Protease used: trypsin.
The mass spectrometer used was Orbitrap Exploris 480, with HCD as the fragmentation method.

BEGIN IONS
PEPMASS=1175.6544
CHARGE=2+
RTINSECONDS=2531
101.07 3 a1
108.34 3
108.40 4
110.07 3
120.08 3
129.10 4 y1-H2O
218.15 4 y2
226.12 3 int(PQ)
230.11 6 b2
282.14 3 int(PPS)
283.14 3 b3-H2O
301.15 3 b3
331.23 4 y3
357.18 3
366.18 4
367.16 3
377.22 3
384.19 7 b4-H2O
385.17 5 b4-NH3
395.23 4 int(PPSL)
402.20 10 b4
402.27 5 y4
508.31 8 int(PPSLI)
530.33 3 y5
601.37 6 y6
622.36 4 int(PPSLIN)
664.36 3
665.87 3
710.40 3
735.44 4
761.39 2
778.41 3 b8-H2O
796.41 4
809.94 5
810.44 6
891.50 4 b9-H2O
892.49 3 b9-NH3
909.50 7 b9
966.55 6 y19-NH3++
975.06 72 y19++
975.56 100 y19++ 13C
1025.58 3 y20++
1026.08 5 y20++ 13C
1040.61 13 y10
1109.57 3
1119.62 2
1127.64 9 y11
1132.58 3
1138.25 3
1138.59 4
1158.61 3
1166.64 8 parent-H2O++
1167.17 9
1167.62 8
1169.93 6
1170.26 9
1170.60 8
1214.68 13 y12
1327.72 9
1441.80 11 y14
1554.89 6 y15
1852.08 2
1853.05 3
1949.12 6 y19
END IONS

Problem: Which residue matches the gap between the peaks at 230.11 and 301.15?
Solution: A residue mass of 71.04, that of alanine (A), matches the observed gap of 71.04.

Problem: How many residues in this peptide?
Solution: Residues: 23.

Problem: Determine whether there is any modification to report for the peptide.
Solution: Negative.

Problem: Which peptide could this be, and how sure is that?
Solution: QTATPPSLINLSSPQTLAQAIAK, 0.99

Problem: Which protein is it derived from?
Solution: OmpA/MotB domain protein (Amuc_0682, B2UPY4), residues 68 to 90.